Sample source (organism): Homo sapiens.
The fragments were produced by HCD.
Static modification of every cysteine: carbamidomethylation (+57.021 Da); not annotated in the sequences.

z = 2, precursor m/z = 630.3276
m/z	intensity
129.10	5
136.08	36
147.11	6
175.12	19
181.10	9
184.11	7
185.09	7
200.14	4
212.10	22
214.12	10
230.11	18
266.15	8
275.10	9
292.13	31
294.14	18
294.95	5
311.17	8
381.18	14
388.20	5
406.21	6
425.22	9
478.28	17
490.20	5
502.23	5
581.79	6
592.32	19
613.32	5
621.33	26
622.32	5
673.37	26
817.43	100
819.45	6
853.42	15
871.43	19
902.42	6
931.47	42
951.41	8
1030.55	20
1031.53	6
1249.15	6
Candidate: QTVNPQNGFVR
Confidence in the match: 0.99
Modified residues: none
Formula: C54H86N18O17
Intensity explained: 52%
Protein: Probable ATP-dependent RNA helicase DDX20 (DDX20, Q9UHI6)
Position in protein: 622-632
Protein's organism: Homo sapiens
Observed mass: 1258.641 Da
Residues whose order the peaks leave open: Q1-T2, P5-Q6, G8-V10
Marked peaks: 817.43 is y7; 931.47 is y8; 621.33 is p-H2O++; 212.10 is b2-H2O; 1030.55 is y9; 592.32 is y5; 175.12 is y1; 230.11 is b2; 478.28 is y4; 214.12 is internal VN; 425.22 is b4-H2O; 311.17 is b3-H2O